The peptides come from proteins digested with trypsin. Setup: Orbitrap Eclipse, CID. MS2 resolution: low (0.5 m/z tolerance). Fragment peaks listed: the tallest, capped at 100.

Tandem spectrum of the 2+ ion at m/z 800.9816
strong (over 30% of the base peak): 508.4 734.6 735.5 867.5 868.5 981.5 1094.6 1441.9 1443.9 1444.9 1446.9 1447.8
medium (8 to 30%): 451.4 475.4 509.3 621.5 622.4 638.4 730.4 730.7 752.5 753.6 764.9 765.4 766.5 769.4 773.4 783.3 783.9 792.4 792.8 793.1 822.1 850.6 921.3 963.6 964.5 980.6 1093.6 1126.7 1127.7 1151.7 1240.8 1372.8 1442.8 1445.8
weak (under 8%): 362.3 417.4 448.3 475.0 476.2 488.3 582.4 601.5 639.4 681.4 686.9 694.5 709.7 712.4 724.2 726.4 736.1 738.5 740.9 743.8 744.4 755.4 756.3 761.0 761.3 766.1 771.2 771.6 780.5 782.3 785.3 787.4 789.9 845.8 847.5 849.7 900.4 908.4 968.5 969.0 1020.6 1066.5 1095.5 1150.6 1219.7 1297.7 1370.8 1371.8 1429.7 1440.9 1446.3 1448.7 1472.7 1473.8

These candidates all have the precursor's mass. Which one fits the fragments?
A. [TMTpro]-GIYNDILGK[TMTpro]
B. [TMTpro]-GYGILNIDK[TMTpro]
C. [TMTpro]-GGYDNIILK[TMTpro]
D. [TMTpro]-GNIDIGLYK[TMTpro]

A ([TMTpro]-GIYNDILGK[TMTpro]). b and y ions matched in the spectrum: 15 for A, 5 for B, 4 for C and 4 for D.

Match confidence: 99%
Interpreted peaks: 451.4 y1, 508.4 y2, 621.5 y3, 734.6 y4, 849.7 y5, 963.6 y6, 1126.7 y7, 362.3 b1, 475.4 b2, 638.4 b3, 752.5 b4, 867.5 b5, 980.6 b6, 1093.6 b7, 1150.6 b8, 509.3 y2 13C, 753.6 b4 13C